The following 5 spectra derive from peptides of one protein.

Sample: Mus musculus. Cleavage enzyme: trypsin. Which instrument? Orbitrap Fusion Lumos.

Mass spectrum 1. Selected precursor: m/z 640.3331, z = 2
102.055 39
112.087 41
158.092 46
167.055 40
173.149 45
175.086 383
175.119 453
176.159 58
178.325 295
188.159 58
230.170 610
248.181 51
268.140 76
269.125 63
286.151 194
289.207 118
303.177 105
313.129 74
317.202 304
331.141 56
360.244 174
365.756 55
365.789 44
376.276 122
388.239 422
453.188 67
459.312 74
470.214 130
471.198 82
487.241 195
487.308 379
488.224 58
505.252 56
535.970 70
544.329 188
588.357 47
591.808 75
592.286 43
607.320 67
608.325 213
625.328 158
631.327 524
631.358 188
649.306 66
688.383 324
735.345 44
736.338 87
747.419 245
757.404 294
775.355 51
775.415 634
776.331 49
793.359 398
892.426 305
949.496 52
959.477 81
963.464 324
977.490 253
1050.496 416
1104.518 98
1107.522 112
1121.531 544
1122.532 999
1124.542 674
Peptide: [TMT6plex]-SAVGSGSW[Oxidation]QR (fairly high)
Fragment matches:
  112.087 Imm-R-NH3
  158.092 y1-NH3
  175.119 y1
  230.170 cleaved tag
  286.151 y2-NH3
  289.207 a1
  303.177 y2
  317.202 b1
  331.141 int. W[Oxidation]Q
  360.244 a2
  388.239 b2
  459.312 a3
  487.241 y3-H2O
  487.308 b3
  488.224 y3-NH3
  505.252 y3
  544.329 b4
  592.286 y4
  631.327 p-H2O++
  631.358 b5
  649.306 y5
  688.383 b6
  736.338 y6
  747.419 a7
  757.404 b7-H2O
  775.355 y7-H2O
  775.415 b7
  776.331 y7-NH3
  793.359 y7
  892.426 y8
  949.496 a8
  959.477 b8-H2O
  963.464 y9
  977.490 b8

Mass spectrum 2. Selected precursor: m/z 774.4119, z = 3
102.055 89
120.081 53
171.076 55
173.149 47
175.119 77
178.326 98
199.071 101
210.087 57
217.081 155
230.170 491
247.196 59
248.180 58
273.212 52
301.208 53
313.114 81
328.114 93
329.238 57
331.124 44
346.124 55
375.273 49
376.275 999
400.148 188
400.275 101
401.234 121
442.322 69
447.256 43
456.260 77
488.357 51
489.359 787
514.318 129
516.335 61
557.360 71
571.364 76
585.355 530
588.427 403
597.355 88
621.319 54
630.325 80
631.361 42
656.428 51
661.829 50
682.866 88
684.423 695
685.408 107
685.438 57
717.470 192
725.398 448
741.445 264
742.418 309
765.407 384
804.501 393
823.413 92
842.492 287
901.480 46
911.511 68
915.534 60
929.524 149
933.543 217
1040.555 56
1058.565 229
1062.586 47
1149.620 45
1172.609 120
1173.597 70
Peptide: [TMT6plex]-AVNAVGTSENSQ[Deamidated]ESEVIK[TMT6plex] (fairly high)
Fragment matches:
  102.055 Imm-E
  199.071 int. SE-H2O
  217.081 int. SE
  230.170 cleaved tag
  273.212 a1
  301.208 b1
  313.114 int. SEN-H2O
  328.114 int. SQ[Deamidated]E-H2O
  331.124 int. SEN
  346.124 int. SQ[Deamidated]E
  376.275 y1
  400.275 b2
  489.359 y2
  514.318 b3
  557.360 a4
  585.355 b4
  588.427 y3
  656.428 a5
  684.423 b5
  717.470 y4
  741.445 b6
  804.501 y5
  842.492 b7
  911.511 b8-H2O
  915.534 y6-H2O
  929.524 b8
  933.543 y6
  1040.555 b9-H2O
  1058.565 b9
  1062.586 y7
  1149.620 y8
  1172.609 b10

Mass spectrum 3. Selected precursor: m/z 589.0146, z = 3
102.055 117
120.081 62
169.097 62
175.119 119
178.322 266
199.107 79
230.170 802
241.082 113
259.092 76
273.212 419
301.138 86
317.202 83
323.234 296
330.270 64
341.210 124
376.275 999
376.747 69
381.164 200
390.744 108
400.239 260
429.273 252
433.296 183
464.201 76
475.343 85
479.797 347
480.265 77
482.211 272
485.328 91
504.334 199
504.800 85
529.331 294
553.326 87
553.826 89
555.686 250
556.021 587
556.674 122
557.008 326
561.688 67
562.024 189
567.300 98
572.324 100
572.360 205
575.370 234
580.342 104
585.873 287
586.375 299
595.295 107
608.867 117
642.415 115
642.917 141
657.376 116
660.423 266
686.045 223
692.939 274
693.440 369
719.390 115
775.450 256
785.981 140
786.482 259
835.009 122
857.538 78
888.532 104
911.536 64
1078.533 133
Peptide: [TMT6plex]-C[Trioxidation]TLLVTPDLK[TMT6plex]R (fairly high)
Fragment matches:
  175.119 y1
  230.170 cleaved tag
  323.234 y3++
  381.164 b1
  429.273 y5++
  464.201 b2-H2O
  479.797 y6++
  482.211 b2
  529.331 y7++
  567.300 a3
  585.873 y8++
  586.375 int. DLK[TMT6plex]
  595.295 b3
  642.415 y9++
  642.917 y9++ 13C
  692.939 y10++
  693.440 y10++ 13C
  857.538 y5

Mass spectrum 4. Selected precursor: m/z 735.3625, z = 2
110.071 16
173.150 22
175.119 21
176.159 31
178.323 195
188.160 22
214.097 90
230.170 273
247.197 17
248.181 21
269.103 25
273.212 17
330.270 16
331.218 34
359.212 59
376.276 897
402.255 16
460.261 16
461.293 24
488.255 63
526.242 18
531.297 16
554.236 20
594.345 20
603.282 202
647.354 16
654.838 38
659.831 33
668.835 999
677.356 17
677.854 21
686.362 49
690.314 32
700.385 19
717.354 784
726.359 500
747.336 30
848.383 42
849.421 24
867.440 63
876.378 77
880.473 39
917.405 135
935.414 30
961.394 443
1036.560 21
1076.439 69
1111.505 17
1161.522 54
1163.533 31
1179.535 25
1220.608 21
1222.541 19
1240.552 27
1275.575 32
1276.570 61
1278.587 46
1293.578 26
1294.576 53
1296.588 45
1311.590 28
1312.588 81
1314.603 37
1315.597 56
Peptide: [TMT6plex]-EEDSGEW[Dioxidation]K[TMT6plex] (fairly high)
Fragment matches:
  230.170 cleaved tag
  331.218 a1
  359.212 b1
  376.276 y1
  460.261 a2
  488.255 b2
  594.345 y2
  603.282 b3
  690.314 b4
  726.359 p-H2O++
  747.336 b5
  848.383 a6
  867.440 y5
  876.378 b6
  1076.439 b7-H2O
  1111.505 y7

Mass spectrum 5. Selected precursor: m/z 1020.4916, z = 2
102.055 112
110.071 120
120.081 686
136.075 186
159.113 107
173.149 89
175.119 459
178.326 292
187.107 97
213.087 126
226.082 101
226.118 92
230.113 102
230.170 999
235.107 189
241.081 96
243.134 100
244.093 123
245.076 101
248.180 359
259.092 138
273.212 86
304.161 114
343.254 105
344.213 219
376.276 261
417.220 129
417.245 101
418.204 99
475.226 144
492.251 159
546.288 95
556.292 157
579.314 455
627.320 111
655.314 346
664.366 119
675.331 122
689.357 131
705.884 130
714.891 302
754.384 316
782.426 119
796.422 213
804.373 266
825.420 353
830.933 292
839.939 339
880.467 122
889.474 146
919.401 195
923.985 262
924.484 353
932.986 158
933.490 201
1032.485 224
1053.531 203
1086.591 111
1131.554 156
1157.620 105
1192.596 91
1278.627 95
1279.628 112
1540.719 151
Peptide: [TMT6plex]-DGVSSSFVLDEEELER (high)
Fragment matches:
  102.055 Imm-E
  120.081 Imm-F
  175.119 y1
  230.170 cleaved tag
  304.161 y2
  417.245 y3
  546.288 y4
  675.331 y5
  804.373 y6
  919.401 y7
  1032.485 y8
  1131.554 y9
  1278.627 y10
  1279.628 y10 13C

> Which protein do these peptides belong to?
Myomesin 2 (Myom2, Q14BI5).

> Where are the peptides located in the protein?
CTLLVTPDLKR (299-309), SAVGSGSWQR (549-558), AVNAVGTSENSQESEVIK (686-703), EEDSGEWK (853-860), DGVSSSFVLDEEELER (988-1003).

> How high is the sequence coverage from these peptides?
Coverage: 63 of 1463 residues, 4%.